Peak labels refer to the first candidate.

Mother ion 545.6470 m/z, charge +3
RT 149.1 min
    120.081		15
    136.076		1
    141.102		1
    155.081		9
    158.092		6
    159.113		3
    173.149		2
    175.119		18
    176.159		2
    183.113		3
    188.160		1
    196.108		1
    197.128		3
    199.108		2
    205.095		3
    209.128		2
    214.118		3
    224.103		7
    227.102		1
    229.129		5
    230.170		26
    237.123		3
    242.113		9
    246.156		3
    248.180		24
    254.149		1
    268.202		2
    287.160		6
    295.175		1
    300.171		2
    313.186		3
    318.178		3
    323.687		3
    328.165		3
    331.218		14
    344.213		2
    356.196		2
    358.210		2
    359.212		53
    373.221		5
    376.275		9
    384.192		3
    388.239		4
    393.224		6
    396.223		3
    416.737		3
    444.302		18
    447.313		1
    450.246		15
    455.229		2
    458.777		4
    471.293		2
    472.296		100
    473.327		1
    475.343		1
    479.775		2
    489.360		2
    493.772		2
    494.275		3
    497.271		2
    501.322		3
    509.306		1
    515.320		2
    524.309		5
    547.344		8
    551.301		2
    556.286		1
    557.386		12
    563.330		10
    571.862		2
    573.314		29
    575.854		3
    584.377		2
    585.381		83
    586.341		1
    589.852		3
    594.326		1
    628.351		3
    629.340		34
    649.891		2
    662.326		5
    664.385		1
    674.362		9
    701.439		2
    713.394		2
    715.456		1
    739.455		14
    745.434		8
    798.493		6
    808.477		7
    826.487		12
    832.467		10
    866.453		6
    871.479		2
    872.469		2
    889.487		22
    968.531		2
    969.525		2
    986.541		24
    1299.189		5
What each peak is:
175.119,y1 +R
246.156,y2 +A
393.224,y3 +F
450.246,y4 +G
563.330,y5 +L
359.212,b1 +[+229.1629]-E
472.296,b2 +L
585.381,b3 +L
739.455,b5 +PG
826.487,b6 +S
158.092,y1-NH3
229.129,y2-NH3
745.434,y7-CH4SO
832.467,y8-CH4SO
889.487,y9-CH4SO
986.541,y10-CH4SO
573.314,y11-H2O++
808.477,b6-H2O
331.218,a1
444.302,a2
557.386,a3
798.493,a6
524.309,parent-CH4SO+++
155.081,internal-PG
224.103,internal-PGS-H2O
242.113,internal-PGS
318.178,internal-LGF
120.081,Imm-F
230.170,intact tag
Possible peptides:
- [+229.1629]-ELLPGSVM[+15.9949]LGFAR (highly likely)
Modifications: a TMT 6/10/11-plex tag on the N-terminus and oxidation on M8 | Formula: C71[13C]4H124N17[15N]O20S | Monoisotopic mass: 1633.9065 Da | Precursor error: +7.8 ppm | Backbone bonds with an ion: 10 of 12 | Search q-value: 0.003 | Source protein: Interferon-induced 35 kDa protein (IFI35, P80217) | Organism: Homo sapiens | Measured neutral mass: 1633.919 Da | Stretches of unproven order: P4-G5, V7-M8

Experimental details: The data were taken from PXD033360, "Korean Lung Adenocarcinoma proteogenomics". The material is from Homo sapiens. Recorded for this sample: material: lung tissue; clinical group: never-smoker lung adenocarcinoma without EGFR or ALK alteration; extract: tryptic peptides, high-pH reversed-phase fraction, global proteome; fraction: 19. Cleavage enzyme: trypsin. Recorded with HCD fragmentation (instrument: Q Exactive).